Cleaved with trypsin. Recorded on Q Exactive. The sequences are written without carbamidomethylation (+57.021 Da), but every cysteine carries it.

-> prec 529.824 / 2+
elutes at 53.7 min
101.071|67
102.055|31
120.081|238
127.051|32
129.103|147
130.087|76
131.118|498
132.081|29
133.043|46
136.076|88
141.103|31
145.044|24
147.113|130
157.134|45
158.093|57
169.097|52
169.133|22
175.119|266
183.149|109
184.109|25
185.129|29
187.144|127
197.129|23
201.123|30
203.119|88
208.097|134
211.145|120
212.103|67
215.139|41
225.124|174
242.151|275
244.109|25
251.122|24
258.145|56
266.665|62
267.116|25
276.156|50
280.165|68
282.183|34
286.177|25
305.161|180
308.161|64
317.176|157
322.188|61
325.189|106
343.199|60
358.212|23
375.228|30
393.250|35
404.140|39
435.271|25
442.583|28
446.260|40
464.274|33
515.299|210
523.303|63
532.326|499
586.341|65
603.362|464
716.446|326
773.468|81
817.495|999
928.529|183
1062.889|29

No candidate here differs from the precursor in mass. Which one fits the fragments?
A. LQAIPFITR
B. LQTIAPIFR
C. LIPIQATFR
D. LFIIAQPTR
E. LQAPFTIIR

Answer: B (LQTIAPIFR).

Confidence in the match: confident
Ion assignments:
101.071  Q immonium
120.081  F immonium
141.103  int(AP-CO)
157.134  int(IA-CO)
158.093  y1-NH3
169.097  int(AP)
175.119  y1
183.149  int(PI-CO)
185.129  int(IA)
187.144  int(TI-CO)
197.129  int(TI-H2O)
211.145  int(PI)
215.139  int(TI)
225.124  b2-NH3
242.151  b2
266.665  y4^2
282.183  int(IAP)
286.177  int(TIA)
305.161  y2-NH3
322.188  y2
325.189  b3-H2O
343.199  b3
358.212  int(PIF)
435.271  y3
464.274  y8-H2O^2
515.299  y4-NH3
532.326  y4
586.341  y5-NH3
603.362  y5
716.446  y6
817.495  y7
928.529  y8-NH3